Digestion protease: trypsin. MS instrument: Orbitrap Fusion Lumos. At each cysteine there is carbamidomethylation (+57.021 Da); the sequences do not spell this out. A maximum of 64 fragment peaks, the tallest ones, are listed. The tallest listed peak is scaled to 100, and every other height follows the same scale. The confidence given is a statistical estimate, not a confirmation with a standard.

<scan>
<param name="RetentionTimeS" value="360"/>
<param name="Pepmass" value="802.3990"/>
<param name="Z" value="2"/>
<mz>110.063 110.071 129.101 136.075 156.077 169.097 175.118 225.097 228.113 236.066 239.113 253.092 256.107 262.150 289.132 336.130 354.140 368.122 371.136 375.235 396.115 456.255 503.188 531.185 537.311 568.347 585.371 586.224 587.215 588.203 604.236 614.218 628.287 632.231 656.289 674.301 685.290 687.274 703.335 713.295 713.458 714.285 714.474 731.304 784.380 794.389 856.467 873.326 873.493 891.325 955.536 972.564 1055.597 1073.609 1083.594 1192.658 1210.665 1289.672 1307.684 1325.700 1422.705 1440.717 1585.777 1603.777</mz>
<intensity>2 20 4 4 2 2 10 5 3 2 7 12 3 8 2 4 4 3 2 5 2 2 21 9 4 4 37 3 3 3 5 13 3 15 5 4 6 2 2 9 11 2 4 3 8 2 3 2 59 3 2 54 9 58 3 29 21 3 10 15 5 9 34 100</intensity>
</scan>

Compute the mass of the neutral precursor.
1602.783 Da, which is the difference m/z − 1.00728 multiplied by 2.

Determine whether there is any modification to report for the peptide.
No, none to report.

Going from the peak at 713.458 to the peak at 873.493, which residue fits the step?
The gap equals 160.035 and corresponds to cysteine (C) with carbamidomethylation, which has a residue mass of 160.031.

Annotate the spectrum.
* 110.071 = immonium H
* 136.075 = immonium Y
* 175.118 = y1
* 225.097 = internal-DH-CO
* 239.113 = internal-HT
* 253.092 = internal-DH
* 262.150 = y2
* 289.132 = internal-CK
* 336.130 = internal-DHT-H2O
* 354.140 = internal-DHT
* 368.122 = internal-DDH
* 375.235 = y3
* 503.188 = a4
* 531.185 = b4
* 537.311 = y9^2
* 568.347 = y5-NH3
* 585.371 = y5
* 604.236 = a5
* 614.218 = b5-H2O
* 632.231 = b5
* 713.295 = b6-H2O
* 713.458 = y6
* 731.304 = b6
* 856.467 = y7-NH3
* 873.326 = b7-H2O
* 873.493 = y7
* 891.325 = b7
* 955.536 = y8-NH3
* 972.564 = y8
* 1055.597 = y9-H2O
* 1073.609 = y9
* 1192.658 = y10-H2O
* 1210.665 = y10
* 1307.684 = y11-H2O
* 1325.700 = y11
* 1422.705 = y12-H2O
* 1440.717 = y12
* 1603.777 = precursor

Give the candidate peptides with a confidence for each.
YDDHTVCKPLISR (confidence 0.99)

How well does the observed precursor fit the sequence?
Compared with the calculated m/z (802.3985), the error amounts to +0.6 ppm.

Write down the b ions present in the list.
b4, b5, b6 and b7.

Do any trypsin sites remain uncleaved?
It has none.